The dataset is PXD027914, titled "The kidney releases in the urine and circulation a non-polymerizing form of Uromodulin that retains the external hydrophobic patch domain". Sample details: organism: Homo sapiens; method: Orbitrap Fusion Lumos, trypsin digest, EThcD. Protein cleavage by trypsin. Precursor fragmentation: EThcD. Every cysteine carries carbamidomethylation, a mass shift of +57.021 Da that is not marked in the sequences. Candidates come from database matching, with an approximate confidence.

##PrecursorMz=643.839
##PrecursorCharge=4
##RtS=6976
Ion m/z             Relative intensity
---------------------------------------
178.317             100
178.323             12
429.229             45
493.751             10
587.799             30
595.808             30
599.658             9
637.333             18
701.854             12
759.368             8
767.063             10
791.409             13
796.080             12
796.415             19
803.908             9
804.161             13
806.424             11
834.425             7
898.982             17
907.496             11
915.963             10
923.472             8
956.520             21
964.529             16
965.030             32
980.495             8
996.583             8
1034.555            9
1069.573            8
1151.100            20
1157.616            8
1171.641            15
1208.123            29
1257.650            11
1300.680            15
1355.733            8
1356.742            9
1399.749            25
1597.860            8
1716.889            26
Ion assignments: 429.229 is z7++; 587.799 is z10++; 595.808 is y10++; 1208.123 is c22++; 1716.889 is c16; 1399.749 is c13; 1151.100 is c21++; 796.415 is y21+++ isotope; 637.333 is z11++; 1300.680 is c12; 1171.641 is c11; 796.080 is y21+++; 701.854 is z12++; 767.063 is z20+++; 923.472 is y16++; 1069.573 is c20++; 759.368 is z13++
What it could be:
- SVAQVLEGVRDEVSVMRPPAYNR: high, 99%
Modifications: none; Chemical formula: C110H182N34O35S; Calculated monoisotopic mass: 2571.3228 Da; Matched intensity: 48%; Bond coverage: 11 of 22; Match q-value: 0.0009